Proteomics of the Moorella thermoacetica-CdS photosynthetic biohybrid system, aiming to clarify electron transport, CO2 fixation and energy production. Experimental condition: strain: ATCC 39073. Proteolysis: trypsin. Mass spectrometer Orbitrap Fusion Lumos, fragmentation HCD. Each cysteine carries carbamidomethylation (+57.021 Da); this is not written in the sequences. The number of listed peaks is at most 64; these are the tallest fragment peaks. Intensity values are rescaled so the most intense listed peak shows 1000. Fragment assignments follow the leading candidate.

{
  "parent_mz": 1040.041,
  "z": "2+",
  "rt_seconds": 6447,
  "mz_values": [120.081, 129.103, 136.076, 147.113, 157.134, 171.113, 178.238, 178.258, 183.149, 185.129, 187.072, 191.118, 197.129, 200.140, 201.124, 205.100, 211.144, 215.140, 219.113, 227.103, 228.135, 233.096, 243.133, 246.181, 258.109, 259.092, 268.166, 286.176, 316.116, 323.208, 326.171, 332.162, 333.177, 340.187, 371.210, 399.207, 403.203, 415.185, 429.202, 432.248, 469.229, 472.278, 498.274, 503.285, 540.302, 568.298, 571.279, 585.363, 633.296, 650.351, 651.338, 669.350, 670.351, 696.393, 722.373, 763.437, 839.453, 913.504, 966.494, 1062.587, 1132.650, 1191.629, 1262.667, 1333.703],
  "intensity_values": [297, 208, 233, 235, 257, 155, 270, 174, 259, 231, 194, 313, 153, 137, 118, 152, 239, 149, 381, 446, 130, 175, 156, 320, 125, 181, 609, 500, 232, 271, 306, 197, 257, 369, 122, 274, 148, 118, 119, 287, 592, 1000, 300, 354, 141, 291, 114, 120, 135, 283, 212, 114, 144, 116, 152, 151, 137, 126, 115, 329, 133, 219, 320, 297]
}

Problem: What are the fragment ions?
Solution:
120.08  F immonium
129.10  y1-H2O
147.11  y1
191.12  a2
219.11  b2
228.14  internal AVG
258.11  internal AEG
316.12  internal GEE
333.18  y3
415.19  internal VGEE
429.20  internal GEEL
432.25  y4
503.29  y5
633.30  b6
650.35  y6
763.44  y7
1062.59  y10
1191.63  y11
1262.67  y12
1333.70  y13

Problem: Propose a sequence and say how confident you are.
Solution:
1. AFVGEELAAEGELLFAVGEK (99%)

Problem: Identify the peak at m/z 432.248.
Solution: m/z 432.248 is identified as y4, representing the last 4 residues (VGEK), charge 1+.

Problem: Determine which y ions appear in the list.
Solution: y1, y3, y4, y5, y6, y7, y10, y11, y12 and y13.